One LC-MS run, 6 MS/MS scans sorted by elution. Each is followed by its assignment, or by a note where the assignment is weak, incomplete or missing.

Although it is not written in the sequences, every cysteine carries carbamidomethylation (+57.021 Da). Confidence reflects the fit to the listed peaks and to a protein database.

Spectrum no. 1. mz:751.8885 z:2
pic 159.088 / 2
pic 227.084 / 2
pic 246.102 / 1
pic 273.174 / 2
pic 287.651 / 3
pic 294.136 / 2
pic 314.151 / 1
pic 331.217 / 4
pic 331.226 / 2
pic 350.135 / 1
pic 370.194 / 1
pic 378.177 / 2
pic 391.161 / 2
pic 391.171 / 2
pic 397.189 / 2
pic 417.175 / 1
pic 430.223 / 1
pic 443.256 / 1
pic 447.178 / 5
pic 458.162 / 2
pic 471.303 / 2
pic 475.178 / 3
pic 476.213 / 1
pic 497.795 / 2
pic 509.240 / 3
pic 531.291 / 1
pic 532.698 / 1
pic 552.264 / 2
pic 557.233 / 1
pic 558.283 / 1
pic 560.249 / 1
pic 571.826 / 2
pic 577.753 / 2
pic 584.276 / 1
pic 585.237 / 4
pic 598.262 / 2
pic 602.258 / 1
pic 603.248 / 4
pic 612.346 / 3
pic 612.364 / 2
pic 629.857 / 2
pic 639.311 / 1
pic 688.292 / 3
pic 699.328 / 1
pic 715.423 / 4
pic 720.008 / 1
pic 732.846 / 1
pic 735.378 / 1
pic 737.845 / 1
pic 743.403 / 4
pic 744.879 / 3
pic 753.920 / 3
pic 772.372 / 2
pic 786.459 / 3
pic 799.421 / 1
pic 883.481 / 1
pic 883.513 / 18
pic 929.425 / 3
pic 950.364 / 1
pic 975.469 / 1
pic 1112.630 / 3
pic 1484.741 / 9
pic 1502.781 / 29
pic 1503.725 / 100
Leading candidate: QDFTQPAPFAKPR (0.90)
Monoisotopic mass: 1501.7678 Da
Bonds covered: 5 of 12
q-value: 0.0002
Protein: DUF1353 domain-containing protein (CCNA_00218, A0A0H3C324)
Protein positions: 177-189
Species: Caulobacter vibrioides
Order not fixed by the main ion series: Q1-F3, T4-Q5, P8-F9, A10-R13
Fragment assignments:
ion	m/z
b3	391.161
y4	471.303
b4-NH3	475.178
b5-H2O	602.258
y6	715.423
y7	786.459
y8	883.513
p	1502.781

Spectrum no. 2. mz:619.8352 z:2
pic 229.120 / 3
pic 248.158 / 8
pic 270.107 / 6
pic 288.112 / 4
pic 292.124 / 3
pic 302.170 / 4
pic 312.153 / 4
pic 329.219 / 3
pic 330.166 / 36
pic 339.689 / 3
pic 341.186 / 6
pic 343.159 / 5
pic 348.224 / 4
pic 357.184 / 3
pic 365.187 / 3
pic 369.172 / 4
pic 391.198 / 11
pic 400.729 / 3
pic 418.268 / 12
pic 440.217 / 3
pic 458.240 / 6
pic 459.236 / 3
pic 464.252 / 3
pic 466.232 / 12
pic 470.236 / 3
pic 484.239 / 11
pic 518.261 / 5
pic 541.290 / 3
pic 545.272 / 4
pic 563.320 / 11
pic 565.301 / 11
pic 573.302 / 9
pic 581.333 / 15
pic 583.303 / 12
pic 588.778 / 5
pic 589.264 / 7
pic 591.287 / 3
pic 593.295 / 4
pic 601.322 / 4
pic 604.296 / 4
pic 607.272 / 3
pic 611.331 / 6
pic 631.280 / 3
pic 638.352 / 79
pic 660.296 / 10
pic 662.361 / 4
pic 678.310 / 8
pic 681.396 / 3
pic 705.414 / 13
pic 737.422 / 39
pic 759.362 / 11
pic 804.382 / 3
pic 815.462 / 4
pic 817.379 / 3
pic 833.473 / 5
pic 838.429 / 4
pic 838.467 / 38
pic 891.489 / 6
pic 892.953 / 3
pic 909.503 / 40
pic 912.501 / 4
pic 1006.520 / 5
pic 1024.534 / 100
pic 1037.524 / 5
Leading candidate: TLDATVGYAVTK (0.99)
Monoisotopic mass: 1237.6554 Da
Bonds covered: 8 of 11
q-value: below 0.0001
Protein: N-acetyl-glucosamine/N-acetyl-chitin oligosaccharide outer membrane transporter nagA (nagA, A0A0H3C6W8)
Protein positions: 834-845
Species: Caulobacter vibrioides
Order not fixed by the main ion series: T1-L2, A9-V10, T11-K12
Fragment assignments:
ion	m/z
int LD	229.120
y2	248.158
a3	302.170
b3-H2O	312.153
y3-H2O	329.219
b3	330.166
int VGYA	391.198
y4	418.268
b5-H2O	484.239
y5-H2O	563.320
y5	581.333
b6-H2O	583.303
b6	601.322
p-NH3²⁺	611.331
y6	638.352
y7	737.422
y8	838.467
y9-H2O	891.489
y9	909.503
y10-H2O	1006.520
y10	1024.534

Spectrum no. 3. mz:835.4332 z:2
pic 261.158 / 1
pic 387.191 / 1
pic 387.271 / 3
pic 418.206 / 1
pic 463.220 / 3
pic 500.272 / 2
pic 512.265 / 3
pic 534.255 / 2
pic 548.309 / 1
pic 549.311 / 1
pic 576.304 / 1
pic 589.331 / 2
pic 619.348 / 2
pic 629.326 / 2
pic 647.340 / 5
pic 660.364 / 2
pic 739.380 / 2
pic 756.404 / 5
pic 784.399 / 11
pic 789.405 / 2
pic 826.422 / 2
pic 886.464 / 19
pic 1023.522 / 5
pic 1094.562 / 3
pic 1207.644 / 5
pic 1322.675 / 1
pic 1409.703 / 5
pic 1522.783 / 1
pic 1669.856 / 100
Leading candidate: FLSDLAHPEASDLVR (0.99)
Monoisotopic mass: 1668.8471 Da
Bonds covered: 11 of 14
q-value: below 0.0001
Protein: Riboflavin biosynthesis protein RibD (CCNA_00929, A0A0H3C5Y7)
Protein positions: 137-151
Species: Caulobacter vibrioides
Order not fixed by the main ion series: S11-D12, L13-R15
Fragment assignments:
ion	m/z
b2	261.158
int SDLA	387.191
y3	387.271
b4	463.220
y9²⁺	512.265
a5	548.309
b5	576.304
y5	589.331
a6	619.348
b6-H2O	629.326
b6	647.340
y6	660.364
a7	756.404
b7	784.399
y7	789.405
p-H2O²⁺	826.422
y8	886.464
y9	1023.522
y10	1094.562
y11	1207.644
y12	1322.675
y13	1409.703
y14	1522.783
p	1669.856

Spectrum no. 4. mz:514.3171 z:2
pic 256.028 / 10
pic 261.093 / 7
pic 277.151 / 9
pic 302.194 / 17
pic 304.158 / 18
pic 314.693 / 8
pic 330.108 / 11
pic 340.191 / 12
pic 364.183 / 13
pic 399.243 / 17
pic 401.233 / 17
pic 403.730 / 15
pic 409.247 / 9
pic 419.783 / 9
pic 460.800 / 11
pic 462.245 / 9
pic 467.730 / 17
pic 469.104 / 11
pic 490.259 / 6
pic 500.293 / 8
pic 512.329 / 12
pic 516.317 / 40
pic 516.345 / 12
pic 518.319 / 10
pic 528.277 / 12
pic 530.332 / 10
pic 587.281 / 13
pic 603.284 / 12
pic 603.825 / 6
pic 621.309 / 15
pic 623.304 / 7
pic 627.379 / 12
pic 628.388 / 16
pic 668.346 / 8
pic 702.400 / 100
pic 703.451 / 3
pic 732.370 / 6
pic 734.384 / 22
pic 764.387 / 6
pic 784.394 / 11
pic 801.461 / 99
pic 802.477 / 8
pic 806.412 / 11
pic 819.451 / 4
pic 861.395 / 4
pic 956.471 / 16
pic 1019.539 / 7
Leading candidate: LIVWLVER (0.98)
Monoisotopic mass: 1026.6226 Da
Bonds covered: 4 of 7
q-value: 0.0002
Protein: Toxin RelE1 (relE1, Q9AA09)
Protein positions: 18-25
Species: Caulobacter vibrioides
Order not fixed by the main ion series: L5-V6, E7-R8
Fragment assignments:
ion	m/z
y2	304.158
int IVW	399.243
y6²⁺	401.233
b4	512.329
y4	516.317
y5	702.400
y6	801.461

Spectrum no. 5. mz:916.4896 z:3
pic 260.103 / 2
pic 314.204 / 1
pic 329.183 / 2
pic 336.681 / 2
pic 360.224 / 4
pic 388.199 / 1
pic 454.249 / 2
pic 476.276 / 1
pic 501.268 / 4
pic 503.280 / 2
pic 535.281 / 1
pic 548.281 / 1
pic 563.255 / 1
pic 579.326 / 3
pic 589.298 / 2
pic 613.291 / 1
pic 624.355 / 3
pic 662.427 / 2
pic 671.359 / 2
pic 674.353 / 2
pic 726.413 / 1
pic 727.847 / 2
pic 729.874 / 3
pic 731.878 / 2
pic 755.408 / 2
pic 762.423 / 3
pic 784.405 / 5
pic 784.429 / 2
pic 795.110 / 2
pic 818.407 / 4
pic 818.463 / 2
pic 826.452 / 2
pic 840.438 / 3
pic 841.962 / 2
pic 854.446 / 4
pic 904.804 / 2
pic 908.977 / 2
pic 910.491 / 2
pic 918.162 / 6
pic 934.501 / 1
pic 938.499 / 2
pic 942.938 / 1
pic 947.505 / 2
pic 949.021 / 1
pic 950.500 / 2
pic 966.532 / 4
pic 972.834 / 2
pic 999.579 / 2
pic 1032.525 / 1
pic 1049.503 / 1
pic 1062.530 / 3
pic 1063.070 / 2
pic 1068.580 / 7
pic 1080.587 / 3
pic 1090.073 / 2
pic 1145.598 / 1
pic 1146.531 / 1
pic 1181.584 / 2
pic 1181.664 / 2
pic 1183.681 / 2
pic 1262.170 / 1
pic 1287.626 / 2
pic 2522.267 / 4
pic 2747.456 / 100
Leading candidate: KVTGSDAHDRVDATIITLETAVHAAR (0.60); something else (0.40)
Fragment assignments:
ion	m/z
y4	454.249
y6	624.355
b16²⁺	840.438
y8	854.446
p-H2O³⁺	910.491
b18-H2O²⁺	938.499
b18²⁺	947.505
y9-NH3	950.500
b10-H2O	1049.503
y10	1068.580
y20²⁺	1080.587
y11	1181.664
p	2747.456

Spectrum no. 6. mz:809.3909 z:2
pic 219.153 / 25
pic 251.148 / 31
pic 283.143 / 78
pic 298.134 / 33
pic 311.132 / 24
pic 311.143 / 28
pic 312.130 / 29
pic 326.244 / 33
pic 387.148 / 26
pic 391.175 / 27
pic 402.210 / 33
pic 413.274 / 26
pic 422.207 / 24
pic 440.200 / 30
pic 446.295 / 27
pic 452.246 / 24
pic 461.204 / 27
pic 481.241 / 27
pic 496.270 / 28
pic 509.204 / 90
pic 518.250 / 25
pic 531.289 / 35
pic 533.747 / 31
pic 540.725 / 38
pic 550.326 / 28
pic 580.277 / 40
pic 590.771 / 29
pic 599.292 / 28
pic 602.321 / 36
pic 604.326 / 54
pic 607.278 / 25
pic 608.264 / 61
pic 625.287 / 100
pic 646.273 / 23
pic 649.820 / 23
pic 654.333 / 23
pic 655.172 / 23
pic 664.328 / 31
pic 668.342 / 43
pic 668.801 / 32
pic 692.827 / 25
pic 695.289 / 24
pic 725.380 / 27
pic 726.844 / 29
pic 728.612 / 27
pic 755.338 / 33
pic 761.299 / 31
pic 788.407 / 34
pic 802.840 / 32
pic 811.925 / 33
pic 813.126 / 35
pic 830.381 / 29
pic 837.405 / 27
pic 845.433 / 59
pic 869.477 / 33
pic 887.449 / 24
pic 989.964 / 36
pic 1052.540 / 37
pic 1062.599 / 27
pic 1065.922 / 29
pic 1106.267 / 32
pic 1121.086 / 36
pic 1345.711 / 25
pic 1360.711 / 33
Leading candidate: FYESVFGWALDQR (0.90)
Monoisotopic mass: 1616.7623 Da
Bonds covered: 5 of 12
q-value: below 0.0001
Protein: Glyoxalase family protein (CCNA_01911, A0A0H3CAM2)
Protein positions: 21-33
Species: Caulobacter vibrioides
Order not fixed by the main ion series: F1-Y2, E3-F6, L10-R13
Fragment assignments:
ion	m/z
a2	283.143
b2	311.143
b4-H2O	509.204
y4	531.289
y5	602.321
b5-H2O	608.264
y11²⁺	654.333
y12-H2O²⁺	726.844
b6-H2O	755.338
y6	788.407
b7	830.381
y7	845.433

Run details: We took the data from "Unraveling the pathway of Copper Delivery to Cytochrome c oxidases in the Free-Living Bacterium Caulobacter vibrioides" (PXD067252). The sample is from Caulobacter vibrioides NA1000. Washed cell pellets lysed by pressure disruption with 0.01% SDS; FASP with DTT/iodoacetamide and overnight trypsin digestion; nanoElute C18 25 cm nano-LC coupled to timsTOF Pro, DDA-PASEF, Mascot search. Experimental condition: strain: NA1000; material: whole cells. Proteins were proteolysed with trypsin. The peptides were measured on timsTOF Pro.